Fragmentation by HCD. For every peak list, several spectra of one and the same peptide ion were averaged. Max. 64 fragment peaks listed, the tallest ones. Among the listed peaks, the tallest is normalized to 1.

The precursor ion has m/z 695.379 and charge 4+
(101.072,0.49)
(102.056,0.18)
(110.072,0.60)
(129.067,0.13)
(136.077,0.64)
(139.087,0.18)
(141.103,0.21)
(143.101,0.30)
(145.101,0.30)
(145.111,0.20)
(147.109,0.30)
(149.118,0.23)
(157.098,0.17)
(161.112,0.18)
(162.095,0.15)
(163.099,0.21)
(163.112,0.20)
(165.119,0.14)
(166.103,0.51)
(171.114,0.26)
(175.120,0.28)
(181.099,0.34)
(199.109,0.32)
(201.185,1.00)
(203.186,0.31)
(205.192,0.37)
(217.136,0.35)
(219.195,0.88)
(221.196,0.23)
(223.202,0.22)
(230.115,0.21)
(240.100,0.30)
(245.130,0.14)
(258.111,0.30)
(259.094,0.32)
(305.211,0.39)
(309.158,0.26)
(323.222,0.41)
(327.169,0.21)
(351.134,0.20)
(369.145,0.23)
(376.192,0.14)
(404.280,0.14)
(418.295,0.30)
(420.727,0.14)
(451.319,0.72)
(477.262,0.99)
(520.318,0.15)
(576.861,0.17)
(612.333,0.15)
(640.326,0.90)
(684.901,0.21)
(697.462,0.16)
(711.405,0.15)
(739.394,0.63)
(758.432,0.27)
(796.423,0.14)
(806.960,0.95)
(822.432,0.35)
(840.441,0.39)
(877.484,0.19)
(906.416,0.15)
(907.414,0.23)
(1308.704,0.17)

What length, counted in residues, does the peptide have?
Length: 19 residues.

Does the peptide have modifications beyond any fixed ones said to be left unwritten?
Yes, as follows: an iTRAQ 8-plex tag on the N-terminus and an iTRAQ 8-plex tag on K19.

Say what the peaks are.
451.32 is y1 +K[+304.2054] | 520.32 is y6++ | 576.86 is y7++ +L | 684.90 is y9++ +SE | 758.43 is y10++ +F | 806.96 is y11++ +P | 477.26 is b2 +[+304.2054]-GD | 640.33 is b3 +Y | 739.39 is b4 +V | 840.44 is b5 +T | 822.43 is b5-H2O | 612.33 is a3 | 711.41 is a4 | 309.16 is internal-PTQ-H2O | 327.17 is internal-PTQ | 101.07 is imm. Q | 102.06 is imm. E | 136.08 is imm. Y | 305.21 is whole tag

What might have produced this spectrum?
[+304.2054]-GDYVTPTQPFSELSFRPTK[+304.2054] (99%)

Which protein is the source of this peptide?
Quinoprotein glucose dehydrogenase (gcd, P15877), residues 523 to 541.

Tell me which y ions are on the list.
y1, y6, y7, y9, y10 and y11.